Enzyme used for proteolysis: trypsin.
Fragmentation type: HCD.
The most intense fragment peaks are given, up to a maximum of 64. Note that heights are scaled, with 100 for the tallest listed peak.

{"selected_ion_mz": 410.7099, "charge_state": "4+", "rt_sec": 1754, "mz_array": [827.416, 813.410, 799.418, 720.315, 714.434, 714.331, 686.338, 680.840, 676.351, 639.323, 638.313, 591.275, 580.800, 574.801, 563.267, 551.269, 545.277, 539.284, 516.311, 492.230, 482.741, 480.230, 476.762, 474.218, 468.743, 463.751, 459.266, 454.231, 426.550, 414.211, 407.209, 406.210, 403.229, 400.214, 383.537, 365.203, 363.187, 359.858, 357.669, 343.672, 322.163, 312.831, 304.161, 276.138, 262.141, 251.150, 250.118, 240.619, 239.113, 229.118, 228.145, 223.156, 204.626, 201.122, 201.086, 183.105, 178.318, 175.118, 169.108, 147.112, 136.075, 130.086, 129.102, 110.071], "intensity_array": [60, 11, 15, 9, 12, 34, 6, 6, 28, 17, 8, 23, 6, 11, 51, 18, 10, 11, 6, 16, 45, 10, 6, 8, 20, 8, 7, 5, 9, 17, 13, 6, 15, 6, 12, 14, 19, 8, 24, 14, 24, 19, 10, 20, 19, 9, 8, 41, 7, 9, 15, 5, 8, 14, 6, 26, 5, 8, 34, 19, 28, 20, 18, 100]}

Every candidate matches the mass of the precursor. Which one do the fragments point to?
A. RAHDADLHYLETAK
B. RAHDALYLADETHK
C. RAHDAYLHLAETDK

C, sequence RAHDAYLHLAETDK.

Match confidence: 0.99
Peak identities: 110.071 immonium H, 827.416 b7, 563.267 y5, 482.741 b8 2+, 240.619 b4 2+, 714.331 b6, 136.075 immonium Y, 676.351 y6, 183.105 b3 2+, 322.163 b8 3+, 357.669 b6 2+, 130.086 y1-NH3, 276.138 b5 2+, 147.112 y1, 262.141 y2, 363.187 y3, 129.102 y1-H2O, 551.269 b5, 639.323 b11 2+, 414.211 b7 2+, 492.230 y4, 799.418 a7, 228.145 b2, 365.203 b3, 407.209 y7 2+, 383.537 b10 3+, 539.284 b9 2+, 813.410 y7, 574.801 b10 2+, 545.277 y9 2+, 480.230 b4, 251.150 internal LH, 426.550 b11 3+, 638.313 y11 2+, 463.751 y8 2+, 474.218 y4-H2O, 359.858 b9 3+, 201.086 internal AE, 680.840 b12-H2O 2+, 686.338 a6, 580.800 y10 2+, 406.210 parent-H2O 4+, 223.156 internal LH-CO